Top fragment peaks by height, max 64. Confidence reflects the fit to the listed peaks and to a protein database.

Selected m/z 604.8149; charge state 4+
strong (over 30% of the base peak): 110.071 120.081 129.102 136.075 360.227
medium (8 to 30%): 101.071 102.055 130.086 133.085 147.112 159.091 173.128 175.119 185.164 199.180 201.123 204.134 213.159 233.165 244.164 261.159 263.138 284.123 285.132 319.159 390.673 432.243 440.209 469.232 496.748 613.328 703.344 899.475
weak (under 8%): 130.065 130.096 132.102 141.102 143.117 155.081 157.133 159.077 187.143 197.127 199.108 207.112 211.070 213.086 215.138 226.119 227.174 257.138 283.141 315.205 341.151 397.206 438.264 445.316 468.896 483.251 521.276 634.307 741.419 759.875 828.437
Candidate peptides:
* HFATAHDVIFQHIAPDAIIN(deam)GK [98%]
PTMs: deamidation on N20
Elemental formula: C111H166N30O31
Cleavages seen: 12 of 21
Protein's organism: Drosophila melanogaster
Precursor neutral mass: 2415.230 Da
Residues whose order the peaks leave open: H1-F2, A3-D7, F10-Q11, P15-I18
Peak assignments: 101.071 is imm(Q) | 110.071 is imm(H) | 120.081 is imm(F) | 129.102 is y1-H2O | 130.086 is y1-NH3 | 147.112 is y1 | 204.134 is y2 | 257.138 is a2 | 284.123 is int(APD) | 285.132 is b2 | 319.159 is y3 | 360.227 is int(VIF) | 390.673 is b7^2 | 397.206 is int(IAPD) | 432.243 is y4 | 440.209 is b8^2 | 468.896 is b12^3 | 469.232 is b12^3+i | 496.748 is b9^2 | 634.307 is b11^2 | 828.437 is y8 | 899.475 is y9

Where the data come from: Taxon: Drosophila melanogaster. The peptides come from proteins digested with trypsin. MS instrument: Q Exactive | fragmentation: HCD.